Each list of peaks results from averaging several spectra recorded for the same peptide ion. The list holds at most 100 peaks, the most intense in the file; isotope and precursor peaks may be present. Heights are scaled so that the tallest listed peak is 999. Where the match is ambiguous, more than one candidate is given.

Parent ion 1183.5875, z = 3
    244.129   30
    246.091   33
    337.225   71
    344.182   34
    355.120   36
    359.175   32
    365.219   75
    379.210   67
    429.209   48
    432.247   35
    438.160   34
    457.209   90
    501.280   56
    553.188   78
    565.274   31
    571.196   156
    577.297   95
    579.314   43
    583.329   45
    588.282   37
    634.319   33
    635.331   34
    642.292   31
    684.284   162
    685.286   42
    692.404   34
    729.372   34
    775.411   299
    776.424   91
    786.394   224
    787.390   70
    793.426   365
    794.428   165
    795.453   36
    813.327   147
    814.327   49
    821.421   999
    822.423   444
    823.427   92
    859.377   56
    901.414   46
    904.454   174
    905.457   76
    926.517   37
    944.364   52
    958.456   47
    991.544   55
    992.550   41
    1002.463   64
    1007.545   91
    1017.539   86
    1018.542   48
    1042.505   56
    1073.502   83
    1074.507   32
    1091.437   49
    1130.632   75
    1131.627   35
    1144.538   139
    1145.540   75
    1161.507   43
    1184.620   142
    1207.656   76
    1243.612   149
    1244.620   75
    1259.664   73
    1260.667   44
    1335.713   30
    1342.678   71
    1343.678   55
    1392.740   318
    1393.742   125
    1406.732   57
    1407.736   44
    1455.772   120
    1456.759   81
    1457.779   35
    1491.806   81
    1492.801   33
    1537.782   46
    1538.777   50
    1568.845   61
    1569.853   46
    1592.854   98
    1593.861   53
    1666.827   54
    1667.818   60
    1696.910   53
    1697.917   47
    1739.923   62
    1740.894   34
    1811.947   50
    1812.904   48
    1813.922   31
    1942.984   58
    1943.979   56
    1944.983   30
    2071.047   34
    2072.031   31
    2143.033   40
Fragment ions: {"379.210": "y3 +GFR", "565.274": "y5 +AD", "775.411": "y7 +PI", "904.454": "y8 +E", "1017.539": "y9 +L", "1130.632": "y10 +L", "1259.664": "y11 +E", "1406.732": "y12 +F", "1537.782": "b14", "2143.033": "b19", "776.424": "y7 M+1", "905.457": "y8 M+1", "1018.542": "y9 M+1", "1131.627": "y10 M+1", "1260.667": "y11 M+1", "1407.736": "y12 M+1", "1538.777": "b14 M+1"}
Likeliest peptide: VPFAPGRVDARQDQTDIEM[+15.9949]FELLEPIADGFR (strong)
Elemental formula: C157H242N42O50S; Theoretical neutral mass: 3547.7406 Da; Intensity explained: 16%; Backbone bonds with an ion: 9 of 30; Taxon: Escherichia coli

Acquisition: In terms of species, the sample is from Escherichia coli. These are HCD spectra.